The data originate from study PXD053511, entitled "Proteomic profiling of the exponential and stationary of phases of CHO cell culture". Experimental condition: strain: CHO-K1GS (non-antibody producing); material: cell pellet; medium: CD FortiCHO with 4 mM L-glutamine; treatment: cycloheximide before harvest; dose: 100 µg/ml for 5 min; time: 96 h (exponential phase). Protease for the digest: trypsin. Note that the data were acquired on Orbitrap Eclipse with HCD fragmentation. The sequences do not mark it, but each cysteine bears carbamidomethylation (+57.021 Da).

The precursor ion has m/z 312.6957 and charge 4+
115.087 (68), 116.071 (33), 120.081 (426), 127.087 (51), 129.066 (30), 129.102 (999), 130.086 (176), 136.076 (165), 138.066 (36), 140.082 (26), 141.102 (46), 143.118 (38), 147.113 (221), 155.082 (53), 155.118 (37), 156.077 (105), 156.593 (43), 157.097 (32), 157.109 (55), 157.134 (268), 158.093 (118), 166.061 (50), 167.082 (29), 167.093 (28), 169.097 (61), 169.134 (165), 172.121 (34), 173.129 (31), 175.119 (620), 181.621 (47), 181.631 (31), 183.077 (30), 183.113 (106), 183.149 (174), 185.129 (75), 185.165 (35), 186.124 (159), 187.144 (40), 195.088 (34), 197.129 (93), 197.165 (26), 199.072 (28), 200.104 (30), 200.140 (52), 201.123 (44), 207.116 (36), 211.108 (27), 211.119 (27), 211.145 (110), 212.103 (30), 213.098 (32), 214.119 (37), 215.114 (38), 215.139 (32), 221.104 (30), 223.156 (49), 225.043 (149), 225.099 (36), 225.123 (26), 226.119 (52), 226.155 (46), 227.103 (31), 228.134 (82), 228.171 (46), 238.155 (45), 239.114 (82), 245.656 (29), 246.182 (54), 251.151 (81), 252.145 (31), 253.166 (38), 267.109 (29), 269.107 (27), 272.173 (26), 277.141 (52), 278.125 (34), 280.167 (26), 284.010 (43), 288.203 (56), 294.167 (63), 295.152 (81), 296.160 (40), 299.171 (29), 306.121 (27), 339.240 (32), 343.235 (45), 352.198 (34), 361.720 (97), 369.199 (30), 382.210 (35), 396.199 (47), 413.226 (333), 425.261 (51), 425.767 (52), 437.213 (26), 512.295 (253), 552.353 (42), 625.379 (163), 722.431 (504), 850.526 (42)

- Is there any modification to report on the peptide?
  None.

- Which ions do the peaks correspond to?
  175.12 → y1 +R
156.59 → y2 2+ +H
413.23 → y3 +T
207.12 → y3 2+
512.30 → y4 +V
625.38 → y5 +L
722.43 → y6 +P
361.72 → y6 2+
850.53 → y7 +K
425.77 → y7 2+
238.16 → y8 4+ +V
185.13 → b2 +AL
299.17 → b3 +N
157.11 → y1-H2O
158.09 → y1-NH3
294.17 → y2-H2O
295.15 → y2-NH3
396.20 → y3-NH3
157.13 → a2
339.24 → int(KPL)

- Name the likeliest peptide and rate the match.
  ALNVKPLVTHR (very strong)